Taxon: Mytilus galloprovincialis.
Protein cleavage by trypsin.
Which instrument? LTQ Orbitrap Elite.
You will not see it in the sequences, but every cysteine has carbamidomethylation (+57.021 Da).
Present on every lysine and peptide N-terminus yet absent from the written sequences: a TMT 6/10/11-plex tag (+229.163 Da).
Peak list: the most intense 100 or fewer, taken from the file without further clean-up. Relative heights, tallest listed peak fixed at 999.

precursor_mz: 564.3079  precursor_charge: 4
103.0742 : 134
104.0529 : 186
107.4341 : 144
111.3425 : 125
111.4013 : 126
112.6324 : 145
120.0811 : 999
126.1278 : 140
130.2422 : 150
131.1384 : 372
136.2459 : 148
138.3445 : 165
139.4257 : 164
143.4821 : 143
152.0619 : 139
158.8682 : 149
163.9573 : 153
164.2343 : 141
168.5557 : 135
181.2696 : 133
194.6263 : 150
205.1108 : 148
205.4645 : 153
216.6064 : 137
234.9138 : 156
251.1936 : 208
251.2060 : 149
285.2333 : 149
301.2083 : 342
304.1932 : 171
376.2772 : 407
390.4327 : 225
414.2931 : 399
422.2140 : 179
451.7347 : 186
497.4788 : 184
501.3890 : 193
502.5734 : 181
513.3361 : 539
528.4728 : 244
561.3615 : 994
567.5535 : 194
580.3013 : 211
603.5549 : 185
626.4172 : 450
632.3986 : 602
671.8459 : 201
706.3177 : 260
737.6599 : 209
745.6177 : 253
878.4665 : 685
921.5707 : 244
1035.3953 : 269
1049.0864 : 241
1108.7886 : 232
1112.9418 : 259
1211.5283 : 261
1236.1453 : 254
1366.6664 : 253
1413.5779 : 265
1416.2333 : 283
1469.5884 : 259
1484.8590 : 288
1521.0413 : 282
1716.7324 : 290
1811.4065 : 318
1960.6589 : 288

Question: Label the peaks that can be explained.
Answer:
104.0529,M immonium
120.0811,F immonium
126.1278,reporter ion
131.1384,reporter ion
301.2083,b1
376.2772,y1
414.2931,b2
513.3361,y2
561.3615,b3
626.4172,y3
632.3986,b4
878.4665,b6

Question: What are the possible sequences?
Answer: ALFAMDFFNDNIIHK
Posterior probability: 0.99

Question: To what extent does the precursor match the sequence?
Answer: m/z calculated: 564.3078. Resulting error: +0.1 ppm.